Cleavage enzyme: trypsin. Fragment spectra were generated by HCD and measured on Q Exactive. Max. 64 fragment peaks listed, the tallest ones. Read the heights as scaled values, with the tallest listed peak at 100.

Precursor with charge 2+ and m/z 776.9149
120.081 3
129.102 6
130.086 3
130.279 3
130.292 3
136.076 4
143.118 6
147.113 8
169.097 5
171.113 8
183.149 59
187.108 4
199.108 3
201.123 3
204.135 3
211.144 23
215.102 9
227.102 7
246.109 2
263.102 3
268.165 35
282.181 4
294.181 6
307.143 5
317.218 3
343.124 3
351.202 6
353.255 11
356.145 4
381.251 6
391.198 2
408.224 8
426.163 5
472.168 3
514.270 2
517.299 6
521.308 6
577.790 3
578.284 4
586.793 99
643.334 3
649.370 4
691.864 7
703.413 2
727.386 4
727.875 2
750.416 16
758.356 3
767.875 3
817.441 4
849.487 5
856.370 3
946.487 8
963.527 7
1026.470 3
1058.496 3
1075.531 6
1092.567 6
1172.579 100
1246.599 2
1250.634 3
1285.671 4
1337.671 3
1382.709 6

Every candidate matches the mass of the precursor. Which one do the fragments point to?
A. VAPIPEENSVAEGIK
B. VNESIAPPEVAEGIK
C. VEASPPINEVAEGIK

Answer: A
Matched b and y ions: 16 for A, 4 for B and 4 for C.

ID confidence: 99%
Matched peaks: 129.10 y(1)-H2O, 130.09 y(1)-NH3, 143.12 a(2), 147.11 y(1), 169.10 internal-AP, 171.11 b(2), 183.15 internal-PI-CO, 187.11 internal-SV, 199.11 internal-PE-CO, 211.14 internal-PI, 227.10 internal-PE, 268.17 b(3), 282.18 internal-API, 317.22 y(3), 353.26 a(4), 356.15 internal-PEE, 381.25 b(4), 517.30 y(5), 577.79 y(11)-H2O++, 578.28 y(11)-NH3++, 586.79 y(11)++, 643.33 y(12)++, 691.86 y(13)++, 727.39 y(14)++, 817.44 y(8), 946.49 y(9), 1058.50 y(10)-NH3, 1075.53 y(10), 1172.58 y(11), 1285.67 y(12), 1382.71 y(13)